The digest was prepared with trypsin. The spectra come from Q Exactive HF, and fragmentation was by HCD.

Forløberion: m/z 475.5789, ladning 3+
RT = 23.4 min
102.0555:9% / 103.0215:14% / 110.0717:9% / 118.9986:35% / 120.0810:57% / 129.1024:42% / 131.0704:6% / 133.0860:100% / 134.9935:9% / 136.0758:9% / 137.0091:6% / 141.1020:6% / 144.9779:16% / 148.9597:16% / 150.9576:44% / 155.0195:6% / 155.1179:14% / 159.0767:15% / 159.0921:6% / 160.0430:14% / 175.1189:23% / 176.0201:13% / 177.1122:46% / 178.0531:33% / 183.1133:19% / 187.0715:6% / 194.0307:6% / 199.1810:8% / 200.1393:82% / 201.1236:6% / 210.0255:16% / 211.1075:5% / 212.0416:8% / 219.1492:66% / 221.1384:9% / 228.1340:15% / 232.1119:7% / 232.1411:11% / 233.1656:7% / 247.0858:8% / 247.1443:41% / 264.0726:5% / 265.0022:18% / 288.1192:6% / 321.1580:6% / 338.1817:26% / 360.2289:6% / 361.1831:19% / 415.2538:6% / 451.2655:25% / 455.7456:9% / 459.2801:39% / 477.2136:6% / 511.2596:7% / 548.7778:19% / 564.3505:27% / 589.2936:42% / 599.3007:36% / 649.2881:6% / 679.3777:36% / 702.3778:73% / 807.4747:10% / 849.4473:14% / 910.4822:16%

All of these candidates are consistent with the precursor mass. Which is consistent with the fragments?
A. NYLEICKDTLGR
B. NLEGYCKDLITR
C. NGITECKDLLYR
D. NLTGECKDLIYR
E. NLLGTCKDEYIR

Answer: D (NLTGECKDLIYR).

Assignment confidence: secure, 99%
Peaks accounted for: 102.0555 [imm E], 136.0758 [imm Y], 175.1189 [y1], 200.1393 [a2], 211.1075 [b2-NH3], 228.1340 [b2], 288.1192 [internal-TGE], 321.1580 [y2-NH3], 338.1817 [y2], 451.2655 [y3], 455.7456 [y7++], 511.2596 [y8-H2O++], 548.7778 [y9++], 564.3505 [y4], 599.3007 [y10++], 679.3777 [y5], 807.4747 [y6], 910.4822 [y7]